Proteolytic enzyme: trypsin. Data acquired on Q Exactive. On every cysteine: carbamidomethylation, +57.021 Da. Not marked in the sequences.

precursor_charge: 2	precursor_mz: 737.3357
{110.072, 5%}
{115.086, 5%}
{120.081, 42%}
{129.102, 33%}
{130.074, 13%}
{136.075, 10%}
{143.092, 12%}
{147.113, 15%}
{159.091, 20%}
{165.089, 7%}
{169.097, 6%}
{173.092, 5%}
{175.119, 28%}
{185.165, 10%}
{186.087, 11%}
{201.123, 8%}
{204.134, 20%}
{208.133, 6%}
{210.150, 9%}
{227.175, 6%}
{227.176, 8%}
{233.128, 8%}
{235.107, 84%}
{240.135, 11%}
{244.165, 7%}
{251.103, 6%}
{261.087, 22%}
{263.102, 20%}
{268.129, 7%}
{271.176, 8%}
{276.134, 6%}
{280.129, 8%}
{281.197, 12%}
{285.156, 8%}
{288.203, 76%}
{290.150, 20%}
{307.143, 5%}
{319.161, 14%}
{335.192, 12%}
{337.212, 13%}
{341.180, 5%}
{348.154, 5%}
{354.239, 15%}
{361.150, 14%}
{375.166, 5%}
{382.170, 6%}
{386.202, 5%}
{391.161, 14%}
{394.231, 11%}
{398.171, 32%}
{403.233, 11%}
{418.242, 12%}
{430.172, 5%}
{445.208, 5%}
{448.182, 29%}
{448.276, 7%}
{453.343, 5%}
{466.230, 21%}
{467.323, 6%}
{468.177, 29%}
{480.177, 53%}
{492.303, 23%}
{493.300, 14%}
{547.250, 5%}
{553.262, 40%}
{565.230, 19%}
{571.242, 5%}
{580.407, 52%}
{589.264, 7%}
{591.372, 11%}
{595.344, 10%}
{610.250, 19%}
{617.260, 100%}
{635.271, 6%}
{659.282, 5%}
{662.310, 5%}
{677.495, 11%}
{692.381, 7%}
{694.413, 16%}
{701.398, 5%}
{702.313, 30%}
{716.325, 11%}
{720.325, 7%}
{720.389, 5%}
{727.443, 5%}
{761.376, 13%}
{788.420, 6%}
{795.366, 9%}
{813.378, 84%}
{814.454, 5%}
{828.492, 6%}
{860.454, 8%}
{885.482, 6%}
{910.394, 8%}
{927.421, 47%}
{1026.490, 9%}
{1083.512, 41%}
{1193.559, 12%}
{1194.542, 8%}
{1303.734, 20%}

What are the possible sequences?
{"DFQGVNPYSFDGK": "99%"}

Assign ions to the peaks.
120.081 imm F | 129.102 y1-H2O | 136.075 imm Y | 147.113 y1 | 204.134 y2 | 235.107 a2 | 263.102 b2 | 285.156 int(QGV) | 319.161 y3 | 348.154 int(PYS) | 375.166 int(NPY) | 391.161 b3 | 398.171 int(YSF) | 430.172 b4-H2O | 448.182 b4 | 466.230 y4 | 547.250 b5 | 553.262 y5 | 610.250 int(PYSFD) | 716.325 y6 | 795.366 y7-H2O | 813.378 y7 | 910.394 y8-NH3 | 927.421 y8 | 1026.490 y9 | 1083.512 y10 | 1193.559 y11-H2O | 1194.542 y11-NH3

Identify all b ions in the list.
b2, b3, b4 and b5.